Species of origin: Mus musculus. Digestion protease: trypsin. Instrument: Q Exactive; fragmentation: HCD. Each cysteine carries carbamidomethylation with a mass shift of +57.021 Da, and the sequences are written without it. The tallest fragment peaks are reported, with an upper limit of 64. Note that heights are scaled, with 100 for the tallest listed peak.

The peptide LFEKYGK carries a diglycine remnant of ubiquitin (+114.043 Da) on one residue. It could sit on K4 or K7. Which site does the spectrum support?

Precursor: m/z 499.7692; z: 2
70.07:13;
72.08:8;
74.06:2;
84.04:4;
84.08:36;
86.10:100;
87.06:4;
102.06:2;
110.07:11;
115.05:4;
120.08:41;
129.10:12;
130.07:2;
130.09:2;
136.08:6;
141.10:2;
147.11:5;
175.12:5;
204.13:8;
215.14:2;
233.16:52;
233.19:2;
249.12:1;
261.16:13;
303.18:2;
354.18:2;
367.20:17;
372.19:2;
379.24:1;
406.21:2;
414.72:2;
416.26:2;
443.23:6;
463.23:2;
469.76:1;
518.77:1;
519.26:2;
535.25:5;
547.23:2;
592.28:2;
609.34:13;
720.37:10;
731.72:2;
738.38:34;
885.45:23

It is on K4, making the peptide LFEK[GG]YGK. On the basis of y1 at 147.11, y2 at 204.13 and y3 at 367.20, the site that fits is K4, not K7.

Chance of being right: 0.99
Ion assignments: 147.11 y1, 204.13 y2, 367.20 y3, 609.34 y4, 738.38 y5, 885.45 y6, 443.23 y6^2+, 261.16 b2, 129.10 y1-H2O, 130.09 y1-NH3, 720.37 y5-H2O, 372.19 b3-H2O, 233.16 a2, 406.21 K[GG]Y internal, 463.23 K[GG]YG internal, 519.26 FEK[GG] internal, 535.25 EK[GG]Y internal, 84.04 imm(E-H2O), 84.08 imm(K-NH3), 86.10 imm(L/I), 102.06 imm(E), 120.08 imm(F), 136.08 imm(Y)